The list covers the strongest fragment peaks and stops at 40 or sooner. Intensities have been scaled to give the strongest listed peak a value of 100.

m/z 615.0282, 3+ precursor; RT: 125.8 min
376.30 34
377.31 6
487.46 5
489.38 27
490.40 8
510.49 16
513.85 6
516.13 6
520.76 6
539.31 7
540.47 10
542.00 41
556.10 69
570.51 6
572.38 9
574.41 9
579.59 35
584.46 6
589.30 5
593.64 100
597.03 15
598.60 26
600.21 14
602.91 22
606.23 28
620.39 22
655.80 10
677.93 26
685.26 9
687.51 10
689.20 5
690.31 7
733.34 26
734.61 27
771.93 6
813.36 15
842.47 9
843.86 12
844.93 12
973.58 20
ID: [TMT6plex]-IQTIQC[Carbamidomethyl]HLMLK[TMT6plex]
Assignment confidence: 0.99
Other candidates: none
Chemical formula: C76[13C]8H145N19[15N]2O20S2; Calculated monoisotopic mass: 1842.0625 Da; Error: +0.1 ppm; Intensity explained: 43%; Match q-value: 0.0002; Organism: Homo sapiens; Residues whose order the peaks leave open: I1-T3, Q5-C6
What each peak is: {"376.30": "y1+", "377.31": "y1+ isotope", "487.46": "b6++", "489.38": "y2+", "490.40": "y2+ isotope", "556.10": "b7++", "572.38": "b3+", "579.59": "y7++", "620.39": "y3+", "677.93": "b9++ or y9-H2O++", "733.34": "y4+", "734.61": "b10++", "973.58": "b6+"}

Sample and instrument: This sample is of Homo sapiens origin. Experimental condition: run type: fraction series; material: hiPSC-derived pancreatic endocrine cells and adult pancreatic islets (mixed in TMT pool); extract: basic pH reversed-phase peptide fraction. The digest was prepared with trypsin. The spectra come from Orbitrap Fusion, and fragmentation was by CID. The fragment scans are low resolution (about ±0.5 m/z).